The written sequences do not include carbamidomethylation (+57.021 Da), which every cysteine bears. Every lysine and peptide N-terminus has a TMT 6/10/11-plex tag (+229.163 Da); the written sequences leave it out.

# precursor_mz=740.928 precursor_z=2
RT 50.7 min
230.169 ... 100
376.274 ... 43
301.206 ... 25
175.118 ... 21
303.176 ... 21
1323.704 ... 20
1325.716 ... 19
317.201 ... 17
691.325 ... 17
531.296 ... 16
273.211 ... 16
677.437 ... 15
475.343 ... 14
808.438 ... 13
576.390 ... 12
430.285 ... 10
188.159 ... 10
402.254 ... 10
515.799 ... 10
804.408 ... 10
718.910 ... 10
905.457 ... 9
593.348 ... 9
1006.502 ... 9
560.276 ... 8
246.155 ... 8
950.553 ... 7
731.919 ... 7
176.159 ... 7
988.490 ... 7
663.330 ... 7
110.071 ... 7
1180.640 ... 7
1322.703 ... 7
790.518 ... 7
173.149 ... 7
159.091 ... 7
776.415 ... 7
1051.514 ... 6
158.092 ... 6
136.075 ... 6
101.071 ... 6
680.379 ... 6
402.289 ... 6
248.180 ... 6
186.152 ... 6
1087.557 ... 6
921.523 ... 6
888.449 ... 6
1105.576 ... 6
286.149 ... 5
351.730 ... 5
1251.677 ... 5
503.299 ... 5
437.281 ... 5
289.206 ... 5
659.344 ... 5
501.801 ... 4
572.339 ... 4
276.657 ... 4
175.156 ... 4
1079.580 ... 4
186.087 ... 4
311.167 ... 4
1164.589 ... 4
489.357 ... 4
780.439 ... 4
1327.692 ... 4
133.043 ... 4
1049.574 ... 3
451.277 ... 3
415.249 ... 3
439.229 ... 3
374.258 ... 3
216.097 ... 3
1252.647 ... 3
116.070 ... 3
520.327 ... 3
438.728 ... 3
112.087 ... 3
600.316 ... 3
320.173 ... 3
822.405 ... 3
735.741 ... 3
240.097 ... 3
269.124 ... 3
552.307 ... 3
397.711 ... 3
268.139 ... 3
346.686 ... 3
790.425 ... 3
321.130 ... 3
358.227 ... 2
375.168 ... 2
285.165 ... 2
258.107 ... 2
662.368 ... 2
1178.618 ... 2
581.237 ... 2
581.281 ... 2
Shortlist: {"ATECLTTVK": 0.90}
Chemical formula: C58[13C]8H115N13[15N]2O20S
Cleavages seen: 8 of 8
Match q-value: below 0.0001
Organism: Mus musculus
Neutral mass: 1479.841 Da
Order not shown by the fragments: none
Assigned peaks: 230.169 -> whole tag, 376.274 -> y1, 301.206 -> b1, 691.325 -> b4, 531.296 -> b3, 273.211 -> a1, 677.437 -> y4, 475.343 -> y2, 576.390 -> y3, 402.254 -> b2, 804.408 -> b5, 905.457 -> b6, 1006.502 -> b7, 950.553 -> y6, 731.919 -> precursor-18^2, 988.490 -> b7-18, 663.330 -> a4, 1180.640 -> y8, 790.518 -> y5, 776.415 -> a5, 1087.557 -> b8-18, 1105.576 -> b8, 503.299 -> a3, 133.043 -> C(cam) immonium, 374.258 -> a2, 375.168 -> CLT internal

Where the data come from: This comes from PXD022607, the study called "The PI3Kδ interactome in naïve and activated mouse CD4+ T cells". The sample was prepared from Mus musculus. Recorded for this sample: material: CD4+ T cell blasts; extract: streptavidin affinity purification; mixed: p110δ-AviTag vs control pull-down, unstimulated vs TCR-stimulated. Digestion protease: trypsin. Acquisition: HCD on Q Exactive Plus.